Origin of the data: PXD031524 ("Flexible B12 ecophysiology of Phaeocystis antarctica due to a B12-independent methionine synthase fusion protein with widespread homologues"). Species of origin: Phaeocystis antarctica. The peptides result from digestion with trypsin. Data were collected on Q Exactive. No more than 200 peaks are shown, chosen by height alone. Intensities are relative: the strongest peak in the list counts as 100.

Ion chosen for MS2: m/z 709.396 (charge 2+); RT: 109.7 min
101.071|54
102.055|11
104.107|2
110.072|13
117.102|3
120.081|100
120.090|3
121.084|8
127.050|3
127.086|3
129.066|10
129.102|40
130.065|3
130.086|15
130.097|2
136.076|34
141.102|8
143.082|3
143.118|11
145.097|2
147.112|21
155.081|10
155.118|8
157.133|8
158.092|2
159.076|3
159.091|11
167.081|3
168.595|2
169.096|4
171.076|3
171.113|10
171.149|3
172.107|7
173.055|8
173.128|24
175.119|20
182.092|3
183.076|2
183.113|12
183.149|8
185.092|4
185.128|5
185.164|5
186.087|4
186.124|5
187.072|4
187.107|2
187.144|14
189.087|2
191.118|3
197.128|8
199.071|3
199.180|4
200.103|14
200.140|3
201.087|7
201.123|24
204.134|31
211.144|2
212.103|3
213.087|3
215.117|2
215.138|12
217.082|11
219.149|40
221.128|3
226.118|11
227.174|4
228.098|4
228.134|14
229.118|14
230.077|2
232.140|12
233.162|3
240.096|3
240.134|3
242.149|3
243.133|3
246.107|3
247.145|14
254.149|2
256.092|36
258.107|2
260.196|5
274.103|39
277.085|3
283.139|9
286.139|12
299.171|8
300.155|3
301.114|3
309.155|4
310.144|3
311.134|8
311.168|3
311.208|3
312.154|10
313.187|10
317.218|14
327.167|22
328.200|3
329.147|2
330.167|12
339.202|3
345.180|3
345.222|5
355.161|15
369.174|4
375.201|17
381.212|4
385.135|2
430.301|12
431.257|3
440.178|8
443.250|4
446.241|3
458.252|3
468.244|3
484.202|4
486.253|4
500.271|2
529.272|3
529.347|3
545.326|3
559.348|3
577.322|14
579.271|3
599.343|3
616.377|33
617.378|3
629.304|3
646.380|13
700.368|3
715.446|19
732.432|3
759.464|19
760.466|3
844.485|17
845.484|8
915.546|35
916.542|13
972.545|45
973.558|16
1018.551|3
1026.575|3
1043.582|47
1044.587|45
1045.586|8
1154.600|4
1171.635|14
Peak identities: 101.071 imm(Q), 102.055 imm(E), 120.081 imm(F), 121.084 imm(F) isotope, 158.092 y1-NH3, 175.119 y1, 200.103 int AGA, 215.117 y2-NH3, 219.149 a2, 232.140 y2, 240.096 int GAE-H2O, 247.145 b2, 258.107 int GAE, 299.171 int VQA, 300.155 int AEV, 328.200 y3-NH3, 329.147 int AGAE, 345.222 y3, 375.201 b3, 446.241 b4, 529.347 y5, 577.322 y12-H2O++, 599.343 y6-NH3, 616.377 y6, 617.378 y6 isotope, 715.446 y7, 844.485 y8, 845.484 y8 isotope, 972.545 y10, 1043.582 y11, 1154.600 y12-NH3, 1171.635 y12
What it could be: {"FVQAGAEVSALLGR": 0.99}
Mods: none; Monoisotopic mass: 1416.7725 Da; Explained intensity: 35%; Cleavages seen: 10 of 13; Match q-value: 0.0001; Order taken from the database: F1-V2, G5-A6, A10-L11
Probable second peptide in the scan: GDTVEGVLSELLGK/2 at m/z 708.89, with 147.112 y1, 173.055 b2, 204.134 y2, 274.103 b3, 317.218 y3, 430.301 y4, 559.348 y5, 646.380 y6, 759.464 y7, 915.546 y9, 1044.587 y10